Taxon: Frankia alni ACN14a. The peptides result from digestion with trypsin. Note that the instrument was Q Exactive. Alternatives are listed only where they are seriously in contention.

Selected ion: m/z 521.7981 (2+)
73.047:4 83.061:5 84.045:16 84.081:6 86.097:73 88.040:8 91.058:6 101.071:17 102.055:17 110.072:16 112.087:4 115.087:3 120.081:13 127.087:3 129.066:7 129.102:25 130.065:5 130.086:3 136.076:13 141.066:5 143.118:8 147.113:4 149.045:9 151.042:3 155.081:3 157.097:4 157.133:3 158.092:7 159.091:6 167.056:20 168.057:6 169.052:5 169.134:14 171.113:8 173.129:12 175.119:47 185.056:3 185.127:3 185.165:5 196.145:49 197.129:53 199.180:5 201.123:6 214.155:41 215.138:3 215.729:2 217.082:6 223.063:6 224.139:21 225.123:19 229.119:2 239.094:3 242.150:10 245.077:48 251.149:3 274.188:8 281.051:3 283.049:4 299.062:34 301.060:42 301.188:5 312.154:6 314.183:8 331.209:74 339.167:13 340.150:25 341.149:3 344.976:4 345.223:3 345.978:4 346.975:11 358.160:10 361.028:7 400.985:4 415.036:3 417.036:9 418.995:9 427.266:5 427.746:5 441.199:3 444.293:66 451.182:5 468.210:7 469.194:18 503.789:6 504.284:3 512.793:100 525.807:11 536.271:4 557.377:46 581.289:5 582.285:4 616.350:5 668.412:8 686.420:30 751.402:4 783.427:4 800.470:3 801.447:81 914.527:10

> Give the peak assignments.
y1 at 175.12, y2 at 274.19, y3 at 331.21, y4 at 444.29, y5 at 557.38, y6 at 686.42, y7 at 801.45, y8 at 914.53, b2 at 242.15, y1-NH3 at 158.09, y3-NH3 at 314.18, y4-NH3 at 427.27, y6-H2O at 668.41, b2-H2O at 224.14, b2-NH3 at 225.12, b3-H2O at 339.17, b3-NH3 at 340.15, b4-H2O at 468.21, b4-NH3 at 469.19, b5-H2O at 581.29, b7-H2O at 751.40, a1 at 101.07, a2 at 214.16, p-H2O^2 at 512.79, int. GV-CO at 129.10, int. LG-CO at 143.12, int. GV at 157.10, int. LG at 171.11, int. LD-CO at 201.12, int. DE-CO at 217.08, int. LD at 229.12, int. DE at 245.08, int. LDE at 358.16, E-H2O immonium at 84.05, L/I immonium at 86.10, D immonium at 88.04, E immonium at 102.06, R-NH3 immonium at 112.09

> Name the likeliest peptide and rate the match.
QLDELLGVR - 99%

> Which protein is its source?
2-amino-4-hydroxy-6-hydroxymethyldihydropteridine diphosphokinase (folK, Q0RB57), residues 38 to 46.

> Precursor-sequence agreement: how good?
Theoretical m/z 521.7982; mass error -0.2 ppm.

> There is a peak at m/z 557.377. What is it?
That's y5 at m/z 557.377, in other words the last 5 residues (LLGVR), charge 1+.

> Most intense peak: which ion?
m/z: 512.793 | Ion: p-H2O^2 | Description: the whole peptide after loss of water